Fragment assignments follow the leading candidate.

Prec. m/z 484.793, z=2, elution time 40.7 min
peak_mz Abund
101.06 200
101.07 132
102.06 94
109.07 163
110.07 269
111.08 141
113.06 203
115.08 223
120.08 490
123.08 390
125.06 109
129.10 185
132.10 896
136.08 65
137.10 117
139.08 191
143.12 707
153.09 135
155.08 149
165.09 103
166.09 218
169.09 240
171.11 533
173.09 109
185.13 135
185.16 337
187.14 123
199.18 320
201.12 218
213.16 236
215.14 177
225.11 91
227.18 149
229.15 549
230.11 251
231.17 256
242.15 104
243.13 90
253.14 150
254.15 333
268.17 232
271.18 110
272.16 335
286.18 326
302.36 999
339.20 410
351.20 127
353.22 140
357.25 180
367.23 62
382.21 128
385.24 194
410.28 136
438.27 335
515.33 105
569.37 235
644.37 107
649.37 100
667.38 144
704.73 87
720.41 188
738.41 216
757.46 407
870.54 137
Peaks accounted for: 132.10 = y1 +L, 231.17 = y2 +V, 569.37 = y6, 171.11 = b2 +GL, 272.16 = b3 +T, 667.38 = b7, 738.41 = b8 +A, 213.16 = y2-H2O, 254.15 = b3-H2O, 382.21 = b4-H2O, 649.37 = b7-H2O, 720.41 = b8-H2O, 143.12 = a2, 242.15 = internal GIA, 268.17 = internal PGI, 339.20 = internal PGIA, 438.27 = internal PGIAV, 101.07 = immonium Q
Suggested sequence: GLTQPGIAVL
Certainty: 99%
Modified residues: none
Elemental formula: C44H77N11O13
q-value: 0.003
Neutral mass: 967.571 Da

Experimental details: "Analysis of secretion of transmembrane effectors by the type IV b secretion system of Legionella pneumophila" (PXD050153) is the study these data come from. Source species: Legionella pneumophila. Proteins were proteolysed with trypsin. Instrument = Q Exactive; fragmentation = HCD.